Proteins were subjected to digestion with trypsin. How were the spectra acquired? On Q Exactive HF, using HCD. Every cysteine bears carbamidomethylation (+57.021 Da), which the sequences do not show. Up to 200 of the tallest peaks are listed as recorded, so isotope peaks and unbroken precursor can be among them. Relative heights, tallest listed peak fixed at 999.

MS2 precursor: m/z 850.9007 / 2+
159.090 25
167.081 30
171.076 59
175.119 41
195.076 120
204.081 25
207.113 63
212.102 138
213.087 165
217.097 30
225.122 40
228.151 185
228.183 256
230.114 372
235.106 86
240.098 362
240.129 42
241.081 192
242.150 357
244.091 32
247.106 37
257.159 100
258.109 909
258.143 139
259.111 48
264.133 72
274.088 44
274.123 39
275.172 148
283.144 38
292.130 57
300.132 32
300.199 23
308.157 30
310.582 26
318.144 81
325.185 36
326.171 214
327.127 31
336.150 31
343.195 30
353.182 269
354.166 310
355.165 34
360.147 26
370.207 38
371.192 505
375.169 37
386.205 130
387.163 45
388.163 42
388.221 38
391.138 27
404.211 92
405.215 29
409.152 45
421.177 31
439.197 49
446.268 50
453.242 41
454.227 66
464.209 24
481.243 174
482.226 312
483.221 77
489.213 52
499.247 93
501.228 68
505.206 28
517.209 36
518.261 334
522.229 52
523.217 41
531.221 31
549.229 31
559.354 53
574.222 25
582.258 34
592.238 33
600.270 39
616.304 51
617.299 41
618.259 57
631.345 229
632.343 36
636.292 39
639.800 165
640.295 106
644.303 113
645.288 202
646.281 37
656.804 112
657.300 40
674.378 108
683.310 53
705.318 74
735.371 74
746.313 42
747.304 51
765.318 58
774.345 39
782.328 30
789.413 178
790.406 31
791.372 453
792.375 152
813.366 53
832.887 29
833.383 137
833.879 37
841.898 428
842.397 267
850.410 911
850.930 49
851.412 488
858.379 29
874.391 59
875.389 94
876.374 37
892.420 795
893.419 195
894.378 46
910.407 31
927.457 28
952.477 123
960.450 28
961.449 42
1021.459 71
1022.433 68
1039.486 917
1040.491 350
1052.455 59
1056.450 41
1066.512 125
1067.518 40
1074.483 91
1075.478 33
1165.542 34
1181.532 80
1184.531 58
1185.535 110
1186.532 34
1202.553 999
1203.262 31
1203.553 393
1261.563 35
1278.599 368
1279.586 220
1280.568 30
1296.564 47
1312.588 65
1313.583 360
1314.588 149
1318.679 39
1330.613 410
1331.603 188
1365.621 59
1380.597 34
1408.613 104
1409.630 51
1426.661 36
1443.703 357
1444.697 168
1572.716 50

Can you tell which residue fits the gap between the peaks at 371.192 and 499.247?
The gap amounts to 128.055; the matching residue is glutamine (Q) at residue mass 128.059.

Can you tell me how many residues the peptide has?
Length: 13 residues.

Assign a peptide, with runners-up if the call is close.
1. QEIQYFTCLNEQK | 99%

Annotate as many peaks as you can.
230.11,a2+
240.10,b2-H2O+
241.08,b2-NH3+
242.15,int. IQ
244.09,int. NE
257.16,y2-H2O+
258.11,b2+
258.14,y2-NH3+
259.11,b2+ isotope
264.13,int. QY-CO
274.12,int. CL
275.17,y2+
292.13,int. QY
343.20,a3+
353.18,b3-H2O+
354.17,b3-NH3+
371.19,b3+
375.17,int. TCL
386.21,y3-H2O+
388.16,int. CLN
404.21,y3+
405.22,int. IQY
409.15,int. FTC
439.20,int. QYF
481.24,b4-H2O+
482.23,b4-NH3+
489.21,int. TCLN
499.25,b4+
501.23,y4-NH3+
517.21,int. CLNE
518.26,y4+
631.35,y5+
632.34,y5+ isotope
644.30,b5-H2O+
645.29,b5-NH3+
656.80,y10-H2O++
657.30,y10-H2O++ isotope
774.35,y6-NH3+
791.37,y6+
792.38,y6+ isotope
841.90,precursor-H2O++
842.40,precursor-H2O++ isotope
875.39,y7-NH3+
892.42,y7+
893.42,y7+ isotope
1039.49,y8+
1040.49,y8+ isotope
1052.46,b8-H2O+
1165.54,b9-H2O+
1184.53,y9-H2O+
1185.54,y9-NH3+
1186.53,y9-NH3+ isotope
1202.55,y9+
1203.55,y9+ isotope
1279.59,b10-H2O+
1280.57,b10-NH3+
1312.59,y10-H2O+
1313.58,y10-NH3+
1314.59,y10-NH3+ isotope
1330.61,y10+
1408.61,b11-H2O+
1443.70,y11+
1444.70,y11+ isotope
1572.72,y12+

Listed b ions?
b2, b3 and b4.

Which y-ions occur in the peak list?
y2, y3, y4, y5, y6, y7, y8, y9, y10, y11 and y12.

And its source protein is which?
Beta-defensin (DEFB116, A0A3Q2HWY8), residues 54 to 66.

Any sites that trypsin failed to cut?
Zero.